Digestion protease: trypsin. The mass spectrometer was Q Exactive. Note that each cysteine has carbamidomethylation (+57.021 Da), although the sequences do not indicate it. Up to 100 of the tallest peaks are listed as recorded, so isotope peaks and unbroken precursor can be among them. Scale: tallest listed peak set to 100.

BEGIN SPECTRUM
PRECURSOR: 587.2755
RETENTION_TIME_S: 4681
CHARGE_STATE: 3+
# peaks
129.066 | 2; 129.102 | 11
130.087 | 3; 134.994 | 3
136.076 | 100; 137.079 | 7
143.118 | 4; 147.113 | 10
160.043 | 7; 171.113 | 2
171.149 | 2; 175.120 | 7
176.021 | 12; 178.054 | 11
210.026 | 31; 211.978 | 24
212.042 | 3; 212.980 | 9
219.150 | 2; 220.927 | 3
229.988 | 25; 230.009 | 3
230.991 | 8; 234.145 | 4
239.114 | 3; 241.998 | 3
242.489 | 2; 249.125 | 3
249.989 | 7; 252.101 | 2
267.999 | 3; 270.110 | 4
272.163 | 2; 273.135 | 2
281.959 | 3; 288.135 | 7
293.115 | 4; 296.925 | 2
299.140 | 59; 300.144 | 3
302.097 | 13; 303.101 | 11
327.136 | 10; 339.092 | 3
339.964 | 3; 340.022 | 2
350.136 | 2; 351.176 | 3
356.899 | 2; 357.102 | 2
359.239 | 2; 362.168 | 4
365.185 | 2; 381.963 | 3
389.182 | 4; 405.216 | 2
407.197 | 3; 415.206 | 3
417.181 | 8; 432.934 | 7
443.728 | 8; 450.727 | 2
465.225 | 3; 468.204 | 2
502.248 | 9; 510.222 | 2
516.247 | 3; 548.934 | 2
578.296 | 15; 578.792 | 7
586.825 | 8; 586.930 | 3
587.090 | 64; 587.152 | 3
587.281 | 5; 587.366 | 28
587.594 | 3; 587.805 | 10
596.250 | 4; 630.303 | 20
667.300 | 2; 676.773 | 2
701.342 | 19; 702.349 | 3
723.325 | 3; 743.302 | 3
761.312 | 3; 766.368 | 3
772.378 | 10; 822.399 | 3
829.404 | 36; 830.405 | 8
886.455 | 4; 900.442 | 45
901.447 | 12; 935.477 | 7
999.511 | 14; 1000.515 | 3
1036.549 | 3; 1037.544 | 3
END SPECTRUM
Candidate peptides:
  YYEGTFVAGAAGAHMSK	high
Modified residues: none | Formula: C79H114N20O24S | Theoretical neutral mass: 1758.8036 Da | Intensity explained: 49% | Bonds covered: 11 of 16 | Precursor neutral mass: 1758.805 Da
Peaks accounted for:
* 147.113 = y1
* 234.145 = y2
* 365.185 = y3
* 502.248 = y4
* 630.303 = y6
* 701.342 = y7
* 351.176 = y7^2
* 772.378 = y8
* 829.404 = y9
* 415.206 = y9^2
* 900.442 = y10
* 450.727 = y10^2
* 999.511 = y11
* 327.136 = b2
* 761.312 = b6
* 129.102 = y1-H2O
* 130.087 = y1-NH3
* 596.250 = b5-H2O
* 743.302 = b6-H2O
* 299.140 = a2
* 587.281 = prec^3
* 129.066 = int AG
* 143.118 = int VA-CO
* 171.113 = int VA
* 249.125 = int TF
* 293.115 = int YE
* 350.136 = int YEG
* 405.216 = int GTFV
* 136.076 = Y immonium
* 137.079 = Y immonium+i
* 300.144 = a2+i
* 702.349 = y7+i
* 830.405 = y9+i
* 901.447 = y10+i
* 1000.515 = y11+i